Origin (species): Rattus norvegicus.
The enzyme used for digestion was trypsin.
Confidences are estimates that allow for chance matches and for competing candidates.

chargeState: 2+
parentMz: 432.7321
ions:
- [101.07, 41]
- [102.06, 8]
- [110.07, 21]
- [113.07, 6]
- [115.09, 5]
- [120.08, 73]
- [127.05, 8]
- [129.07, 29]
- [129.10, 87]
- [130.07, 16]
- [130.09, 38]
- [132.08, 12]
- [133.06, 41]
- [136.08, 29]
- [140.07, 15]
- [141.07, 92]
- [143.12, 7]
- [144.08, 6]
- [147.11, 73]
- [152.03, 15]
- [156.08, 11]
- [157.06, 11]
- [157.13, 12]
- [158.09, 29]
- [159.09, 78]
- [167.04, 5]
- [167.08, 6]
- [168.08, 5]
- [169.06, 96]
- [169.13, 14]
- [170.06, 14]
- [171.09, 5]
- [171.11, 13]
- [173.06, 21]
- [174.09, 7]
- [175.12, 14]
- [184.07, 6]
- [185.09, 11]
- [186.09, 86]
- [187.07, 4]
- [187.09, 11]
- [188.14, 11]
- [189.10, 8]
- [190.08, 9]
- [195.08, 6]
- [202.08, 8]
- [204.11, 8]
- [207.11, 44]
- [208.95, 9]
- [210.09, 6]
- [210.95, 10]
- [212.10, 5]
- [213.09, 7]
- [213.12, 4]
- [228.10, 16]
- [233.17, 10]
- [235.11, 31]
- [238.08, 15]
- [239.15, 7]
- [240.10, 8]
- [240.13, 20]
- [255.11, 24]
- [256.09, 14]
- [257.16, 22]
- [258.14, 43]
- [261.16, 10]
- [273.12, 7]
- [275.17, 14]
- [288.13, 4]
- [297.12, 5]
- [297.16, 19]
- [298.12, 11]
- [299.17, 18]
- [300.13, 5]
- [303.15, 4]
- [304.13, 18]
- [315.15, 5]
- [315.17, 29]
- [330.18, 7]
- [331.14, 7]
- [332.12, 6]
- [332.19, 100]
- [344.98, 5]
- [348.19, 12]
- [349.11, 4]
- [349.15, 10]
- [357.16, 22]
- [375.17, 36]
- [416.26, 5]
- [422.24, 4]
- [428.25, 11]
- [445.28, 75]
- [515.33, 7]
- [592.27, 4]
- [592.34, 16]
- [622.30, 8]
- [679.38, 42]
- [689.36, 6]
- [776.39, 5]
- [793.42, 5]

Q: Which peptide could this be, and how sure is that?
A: ANSFLGQK
ID confidence: high

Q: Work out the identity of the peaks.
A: 101.07 = imm(Q), 120.08 = imm(F), 129.10 = y1-18, 130.09 = y1-17, 147.11 = y1, 158.09 = a2, 168.08 = b2-18, 169.06 = b2-17, 186.09 = b2, 255.11 = b3-18, 256.09 = b3-17, 257.16 = y2-18, 258.14 = y2-17, 273.12 = b3, 275.17 = y2, 299.17 = int(LGQ), 315.17 = y3-17, 330.18 = int(SFL-18), 331.14 = int(NSF-18), 332.19 = y3, 348.19 = int(SFL), 349.15 = int(NSF), 428.25 = y4-17, 445.28 = y4, 592.34 = y5, 679.38 = y6, 776.39 = y7-17, 793.42 = y7

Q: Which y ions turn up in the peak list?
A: y1, y2, y3, y4, y5, y6 and y7.

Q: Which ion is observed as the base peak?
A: The peak at m/z 332.19 is y3: the last 3 residues (GQK), charge 1+.

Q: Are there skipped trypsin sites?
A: No missed sites.

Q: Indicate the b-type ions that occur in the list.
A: b2 and b3.